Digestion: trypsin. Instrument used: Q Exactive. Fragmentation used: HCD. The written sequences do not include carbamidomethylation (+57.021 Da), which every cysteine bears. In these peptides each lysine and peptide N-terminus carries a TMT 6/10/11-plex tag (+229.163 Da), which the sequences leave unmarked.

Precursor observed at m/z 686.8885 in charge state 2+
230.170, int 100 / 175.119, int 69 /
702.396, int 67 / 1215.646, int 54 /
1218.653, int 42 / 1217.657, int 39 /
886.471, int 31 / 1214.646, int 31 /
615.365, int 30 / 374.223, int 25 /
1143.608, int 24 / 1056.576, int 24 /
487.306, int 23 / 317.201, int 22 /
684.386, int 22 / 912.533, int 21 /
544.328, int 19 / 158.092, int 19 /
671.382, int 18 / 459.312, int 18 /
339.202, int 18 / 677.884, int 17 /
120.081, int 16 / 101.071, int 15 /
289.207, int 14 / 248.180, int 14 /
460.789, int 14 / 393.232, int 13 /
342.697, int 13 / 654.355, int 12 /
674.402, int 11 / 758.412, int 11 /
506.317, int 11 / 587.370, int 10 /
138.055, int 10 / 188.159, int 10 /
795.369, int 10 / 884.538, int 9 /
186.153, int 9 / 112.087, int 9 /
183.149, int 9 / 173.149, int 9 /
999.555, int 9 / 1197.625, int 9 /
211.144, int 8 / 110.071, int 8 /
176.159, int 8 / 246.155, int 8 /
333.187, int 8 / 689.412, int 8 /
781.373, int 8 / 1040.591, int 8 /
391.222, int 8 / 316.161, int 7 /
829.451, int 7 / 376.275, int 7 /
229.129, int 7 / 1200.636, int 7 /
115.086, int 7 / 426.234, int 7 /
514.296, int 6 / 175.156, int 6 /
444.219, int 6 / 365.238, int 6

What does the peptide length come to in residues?
It has 12 residues.

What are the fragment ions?
175.12 → y1
246.16 → y2
333.19 → y3
671.38 → y6
758.41 → y7
829.45 → y8
886.47 → y9
999.56 → y10
1056.58 → y11
317.20 → b1
374.22 → b2
487.31 → b3
544.33 → b4
615.37 → b5
702.40 → b6
912.53 → b8
1040.59 → b9
158.09 → y1-NH3
229.13 → y2-NH3
316.16 → y3-NH3
444.22 → y4-NH3
654.36 → y6-NH3
684.39 → b6-H2O
289.21 → a1
459.31 → a3
587.37 → a5
674.40 → a6
884.54 → a8
677.88 → precursor-H2O^2
183.15 → internal PL-CO
211.14 → internal PL
339.20 → internal PLQ
426.23 → internal SPLQ
101.07 → immonium Q
112.09 → immonium R-NH3
230.17 → intact tag

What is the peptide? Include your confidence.
SGLGASPLQSAR - very strong

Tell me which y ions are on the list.
y1, y2, y3, y6, y7, y8, y9, y10 and y11.